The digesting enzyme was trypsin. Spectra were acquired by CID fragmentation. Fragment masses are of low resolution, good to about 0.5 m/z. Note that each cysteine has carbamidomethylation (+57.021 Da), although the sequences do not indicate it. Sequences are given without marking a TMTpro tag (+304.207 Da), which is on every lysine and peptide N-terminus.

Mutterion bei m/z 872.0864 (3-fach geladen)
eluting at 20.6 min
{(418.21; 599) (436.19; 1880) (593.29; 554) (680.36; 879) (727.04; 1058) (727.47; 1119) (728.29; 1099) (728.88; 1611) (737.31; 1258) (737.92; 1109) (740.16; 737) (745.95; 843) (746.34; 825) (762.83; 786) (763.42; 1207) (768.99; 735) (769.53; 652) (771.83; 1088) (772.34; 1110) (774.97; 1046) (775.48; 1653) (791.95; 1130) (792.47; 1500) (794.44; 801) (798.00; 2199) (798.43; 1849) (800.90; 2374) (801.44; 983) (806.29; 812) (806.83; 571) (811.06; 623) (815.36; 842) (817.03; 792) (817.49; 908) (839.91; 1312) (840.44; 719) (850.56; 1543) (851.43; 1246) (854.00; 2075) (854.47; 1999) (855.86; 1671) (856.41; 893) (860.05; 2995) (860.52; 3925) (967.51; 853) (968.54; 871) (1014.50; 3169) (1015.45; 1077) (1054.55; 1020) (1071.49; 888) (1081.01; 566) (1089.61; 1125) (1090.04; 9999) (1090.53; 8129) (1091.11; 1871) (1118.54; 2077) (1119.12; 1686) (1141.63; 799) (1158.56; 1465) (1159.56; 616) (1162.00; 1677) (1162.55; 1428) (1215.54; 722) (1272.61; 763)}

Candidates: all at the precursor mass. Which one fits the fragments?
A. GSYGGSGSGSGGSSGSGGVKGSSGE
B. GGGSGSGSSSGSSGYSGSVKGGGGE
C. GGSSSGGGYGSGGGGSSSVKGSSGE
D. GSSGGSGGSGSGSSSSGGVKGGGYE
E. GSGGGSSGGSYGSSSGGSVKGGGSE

Final answer: C, GGSSSGGGYGSGGGGSSSVKGSSGE. b and y ions that find a matching peak: 10 for A, 1 for B, 20 for C, 5 for D and 8 for E.

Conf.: confident
Peak labels: 418.21 = y5-H2O; 436.19 = y5; 593.29 = b4; 680.36 = b5; 737.31 = b6 or b16++; 794.44 = b7; 800.90 = y16++; 815.36 = b18-H2O++; 967.51 = y7; 1014.50 = b9; 1015.45 = b9 M+1; 1054.55 = y8; 1071.49 = b10; 1081.01 = b20-H2O++; 1090.04 = b20++; 1141.63 = y9; 1158.56 = b11; 1159.56 = b11 M+1; 1162.00 = b22++; 1215.54 = b12; 1272.61 = b13